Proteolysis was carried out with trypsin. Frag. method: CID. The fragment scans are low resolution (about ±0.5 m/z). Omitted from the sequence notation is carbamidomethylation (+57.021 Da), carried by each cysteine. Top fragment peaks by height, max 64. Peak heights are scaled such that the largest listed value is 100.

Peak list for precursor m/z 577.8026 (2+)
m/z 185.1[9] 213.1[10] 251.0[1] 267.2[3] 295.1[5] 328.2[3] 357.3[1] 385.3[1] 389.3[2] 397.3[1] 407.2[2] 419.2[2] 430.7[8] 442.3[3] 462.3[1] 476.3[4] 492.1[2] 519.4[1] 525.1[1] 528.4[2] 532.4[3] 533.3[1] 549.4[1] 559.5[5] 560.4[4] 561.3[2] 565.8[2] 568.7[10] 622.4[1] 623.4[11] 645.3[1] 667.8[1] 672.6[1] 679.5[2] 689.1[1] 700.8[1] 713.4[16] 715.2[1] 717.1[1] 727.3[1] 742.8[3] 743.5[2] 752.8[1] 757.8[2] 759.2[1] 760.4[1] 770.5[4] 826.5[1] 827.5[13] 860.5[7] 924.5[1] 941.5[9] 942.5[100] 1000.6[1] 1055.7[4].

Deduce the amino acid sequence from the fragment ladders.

Neutral precursor mass: 1153.591 Da, from m/z 577.8026 at charge 2+.

y series read C-terminus first; origin at water plus a proton (19.018):
y(n) 476.3: +457.3 = a gap, not read here
y(n) 623.4: +147.1 = F
y(n) 770.5: +147.1 = F
y(n) 827.5: +57.0 = G
y(n) 942.5: +115.0 = D
y(n) 1055.7: +113.2 = L/I
Subtract the last y ion from the whole peptide (MH+): 98.9 = V

Take a proton (1.007) as the start and read the b series from the N-terminus:
b2 213.1: +212.1 = possibly D + P, or L/I + V (order not shown)
b3 328.2: +115.1 = D
b5 532.4: +204.2 = possibly F + G, or G + M(+15.99) (order not shown)
b6 679.5: +147.1 = F
Last b ion to MH+ minus water: 457.1 = a gap, not read here

Putting the steps together: VLDGFF(457.3 Da). This is not a full sequence. L stands for leucine or isoleucine, which have the same mass.

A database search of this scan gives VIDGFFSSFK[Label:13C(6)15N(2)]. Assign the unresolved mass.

Gap 457.3 -> SSFK[Label:13C(6)15N(2)] (457.242)
Calculated mass 1153.590 Da; observed 1153.591 Da.

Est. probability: 99%
Annotation: y8 942.5 | y7 827.5 | y5 623.4 | precursor-H2O 2+ 568.7 | b2 213.1 | a2 185.1 | y6 770.5 | y4 476.3 | y9 1055.7 | b5 532.4 | b3 328.2 | b6 679.5 | b5 iso1 533.3